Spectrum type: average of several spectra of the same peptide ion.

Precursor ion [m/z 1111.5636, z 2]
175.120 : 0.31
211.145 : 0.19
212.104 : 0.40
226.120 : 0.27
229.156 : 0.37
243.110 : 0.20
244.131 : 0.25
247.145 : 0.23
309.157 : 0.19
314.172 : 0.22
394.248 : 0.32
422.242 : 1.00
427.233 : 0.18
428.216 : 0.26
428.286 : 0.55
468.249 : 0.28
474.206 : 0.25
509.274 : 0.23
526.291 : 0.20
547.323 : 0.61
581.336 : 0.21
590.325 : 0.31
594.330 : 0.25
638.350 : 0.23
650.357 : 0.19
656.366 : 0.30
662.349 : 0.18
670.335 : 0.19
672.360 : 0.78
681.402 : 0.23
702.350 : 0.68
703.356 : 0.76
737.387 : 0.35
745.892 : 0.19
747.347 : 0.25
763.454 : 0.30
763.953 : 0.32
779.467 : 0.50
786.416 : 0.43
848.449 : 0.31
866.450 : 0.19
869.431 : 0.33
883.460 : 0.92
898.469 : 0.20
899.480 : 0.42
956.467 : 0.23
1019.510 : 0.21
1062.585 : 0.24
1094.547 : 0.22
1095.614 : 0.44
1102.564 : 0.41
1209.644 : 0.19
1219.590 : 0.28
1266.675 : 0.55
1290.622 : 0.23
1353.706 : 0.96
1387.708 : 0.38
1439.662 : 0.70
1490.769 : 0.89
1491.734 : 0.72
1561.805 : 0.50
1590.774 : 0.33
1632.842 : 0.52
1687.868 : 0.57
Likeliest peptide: ALNQYAAHSGFTLSVDASLTR 0.99
PTMs: none
Calculated monoisotopic mass: 2221.1127 Da
Bonds covered: 13 of 20
From protein: Fe(3+) dicitrate transport protein FecA (fecA, P13036)
Position in protein: 46-66
Taxon: Escherichia coli
Order not fixed by the main ion series: A1-L2, N3-Q4, T12-L13, S14-V15, A17-T20
Peak labels:
ion	m/z
y1	175.120
b4	427.233
y5	547.323
y6	662.349
y14++	745.892
y8	848.449
b8	869.431
b9	956.467
y19++	1019.510
y10	1062.585
precursor-H2O++	1102.564
y11	1209.644
y12	1266.675
y13	1353.706
y14	1490.769
y15	1561.805
y16	1632.842

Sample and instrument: Taxon: Escherichia coli. The data were collected using HCD fragmentation.